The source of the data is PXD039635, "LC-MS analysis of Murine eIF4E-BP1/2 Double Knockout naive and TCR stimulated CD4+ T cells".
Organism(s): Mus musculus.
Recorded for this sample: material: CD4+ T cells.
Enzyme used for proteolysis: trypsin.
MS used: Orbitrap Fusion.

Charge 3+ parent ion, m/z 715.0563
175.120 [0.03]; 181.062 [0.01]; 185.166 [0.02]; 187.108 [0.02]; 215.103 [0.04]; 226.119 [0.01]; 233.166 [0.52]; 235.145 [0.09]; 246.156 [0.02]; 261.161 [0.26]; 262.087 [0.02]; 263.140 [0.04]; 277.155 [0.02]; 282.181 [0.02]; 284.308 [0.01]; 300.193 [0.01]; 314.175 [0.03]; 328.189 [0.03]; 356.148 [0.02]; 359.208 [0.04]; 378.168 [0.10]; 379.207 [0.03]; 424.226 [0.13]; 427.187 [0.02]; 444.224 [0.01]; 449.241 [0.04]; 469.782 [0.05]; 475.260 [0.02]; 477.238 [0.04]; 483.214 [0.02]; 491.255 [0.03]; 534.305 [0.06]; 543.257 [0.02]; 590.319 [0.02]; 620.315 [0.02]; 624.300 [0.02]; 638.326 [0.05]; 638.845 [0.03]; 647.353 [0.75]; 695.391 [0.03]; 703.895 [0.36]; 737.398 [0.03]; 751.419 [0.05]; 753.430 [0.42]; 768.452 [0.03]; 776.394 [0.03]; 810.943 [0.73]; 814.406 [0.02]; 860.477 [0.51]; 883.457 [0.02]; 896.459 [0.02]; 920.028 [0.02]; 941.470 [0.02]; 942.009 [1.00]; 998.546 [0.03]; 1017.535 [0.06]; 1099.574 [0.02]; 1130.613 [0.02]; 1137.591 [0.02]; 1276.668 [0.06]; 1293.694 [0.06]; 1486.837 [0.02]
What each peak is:
175.120 → y1
359.208 → y3
768.452 → y7
469.782 → y9^2+
534.305 → y10^2+
1293.694 → y12
647.353 → y12^2+
703.895 → y13^2+
753.430 → y14^2+
810.943 → y15^2+
860.477 → y16^2+
942.009 → y17^2+
998.546 → y18^2+
261.161 → b2
424.226 → b3
638.326 → b5
737.398 → b6
751.419 → y7-17
638.845 → y12-17^2+
620.315 → b5-18
233.166 → a2
187.108 → internal VD-28
215.103 → internal VD
235.145 → internal YV-28
263.140 → internal YV
277.155 → internal IY
314.175 → internal VDV
328.189 → internal DVL
356.148 → internal PEE
378.168 → internal YVD
427.187 → internal PEEA
477.238 → internal YVDV
491.255 → internal IYVD
Candidates, best first:
- FIYVDVLPEEAVGPVRPSR | very strong, 99%
Mods: none | Explained intensity: 90% | Backbone bonds with an ion: 12 of 18 | Protein: SAM and SH3 domain-containing protein 3 (Sash3, Q8K352) | Protein's organism: Mus musculus